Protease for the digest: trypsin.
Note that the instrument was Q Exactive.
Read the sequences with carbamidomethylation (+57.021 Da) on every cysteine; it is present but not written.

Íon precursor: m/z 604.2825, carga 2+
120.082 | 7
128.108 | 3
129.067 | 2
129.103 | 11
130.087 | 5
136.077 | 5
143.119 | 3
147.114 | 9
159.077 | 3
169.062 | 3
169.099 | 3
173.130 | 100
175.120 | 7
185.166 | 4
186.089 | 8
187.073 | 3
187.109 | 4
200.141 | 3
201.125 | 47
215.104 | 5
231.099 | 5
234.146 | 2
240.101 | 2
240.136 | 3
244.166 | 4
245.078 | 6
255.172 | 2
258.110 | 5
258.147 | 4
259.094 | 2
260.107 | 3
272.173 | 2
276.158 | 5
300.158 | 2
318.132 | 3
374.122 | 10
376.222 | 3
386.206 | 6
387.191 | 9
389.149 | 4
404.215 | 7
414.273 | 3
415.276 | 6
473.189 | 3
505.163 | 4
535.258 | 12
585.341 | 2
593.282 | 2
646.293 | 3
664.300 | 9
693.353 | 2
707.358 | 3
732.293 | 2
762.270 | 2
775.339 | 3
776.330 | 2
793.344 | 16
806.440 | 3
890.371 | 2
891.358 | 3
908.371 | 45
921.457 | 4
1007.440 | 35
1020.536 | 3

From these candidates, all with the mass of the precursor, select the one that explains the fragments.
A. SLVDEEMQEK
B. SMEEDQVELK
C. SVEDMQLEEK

A - SLVDEEMQEK. b and y ions that find a matching peak: 9 for A, 1 for B and 3 for C.

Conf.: confident, 99%
Peak labels: 129.10 y1-H2O, 130.09 y1-NH3, 147.11 y1, 173.13 a2, 187.11 int(VD-CO), 201.13 b2, 215.10 int(VD), 231.10 int(EE-CO), 240.10 int(QE-H2O), 245.08 int(DE), 258.11 int(QE), 258.15 y2-H2O, 259.09 int(EE), 260.11 int(MQ), 276.16 y2, 374.12 int(DEE), 386.21 y3-H2O, 387.19 y3-NH3, 389.15 int(EMQ), 404.22 y3, 473.19 int(VDEE), 505.16 int(DEEM), 535.26 y4, 646.29 y5-H2O, 664.30 y5, 775.34 y6-H2O, 793.34 y6, 908.37 y7, 1007.44 y8